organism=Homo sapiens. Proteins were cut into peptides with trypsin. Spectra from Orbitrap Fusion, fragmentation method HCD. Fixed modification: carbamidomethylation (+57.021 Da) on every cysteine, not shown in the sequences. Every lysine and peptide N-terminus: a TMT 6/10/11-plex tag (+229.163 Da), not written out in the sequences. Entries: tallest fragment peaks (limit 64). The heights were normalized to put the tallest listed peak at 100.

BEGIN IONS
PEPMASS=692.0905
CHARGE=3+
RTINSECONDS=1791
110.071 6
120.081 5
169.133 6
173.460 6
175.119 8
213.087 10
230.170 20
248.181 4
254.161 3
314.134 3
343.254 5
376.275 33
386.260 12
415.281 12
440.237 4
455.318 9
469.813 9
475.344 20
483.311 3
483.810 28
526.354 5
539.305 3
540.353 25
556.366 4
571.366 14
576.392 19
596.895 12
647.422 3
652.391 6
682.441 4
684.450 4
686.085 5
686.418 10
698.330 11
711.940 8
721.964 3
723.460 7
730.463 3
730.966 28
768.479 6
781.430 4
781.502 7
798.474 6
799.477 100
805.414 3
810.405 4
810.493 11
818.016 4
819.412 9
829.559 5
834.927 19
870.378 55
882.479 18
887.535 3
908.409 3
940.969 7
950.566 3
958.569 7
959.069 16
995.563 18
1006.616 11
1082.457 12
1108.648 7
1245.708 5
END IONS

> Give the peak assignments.
175.119 = y1, 440.237 = y3, 539.305 = y4, 652.391 = y5, 781.430 = y6, 882.479 = y7, 995.563 = y8, 1108.648 = y9, 1245.708 = y10, 829.559 = b3, 415.281 = b3²⁺, 483.810 = b4²⁺, 540.353 = b5²⁺, 596.895 = b6²⁺, 647.422 = b7²⁺, 711.940 = b8²⁺, 768.479 = b9²⁺, 818.016 = b10²⁺, 950.566 = b12²⁺, 686.085 = prec-H2O³⁺, 686.418 = prec-NH3³⁺, 110.071 = immonium H, 230.170 = cleaved tag

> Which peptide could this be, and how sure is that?
KLEHLITELVHQR
ID confidence: very high, 99%

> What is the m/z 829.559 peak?
Ion: b3. m/z: 829.559. Corresponds to the first 3 residues (KLE), charge 1+.

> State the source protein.
Cytoplasmic dynein 1 heavy chain 1 (DYNC1H1, Q14204), residues 1807 to 1819.

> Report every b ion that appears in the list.
b3, b4, b5, b6, b7, b8, b9, b10 and b12.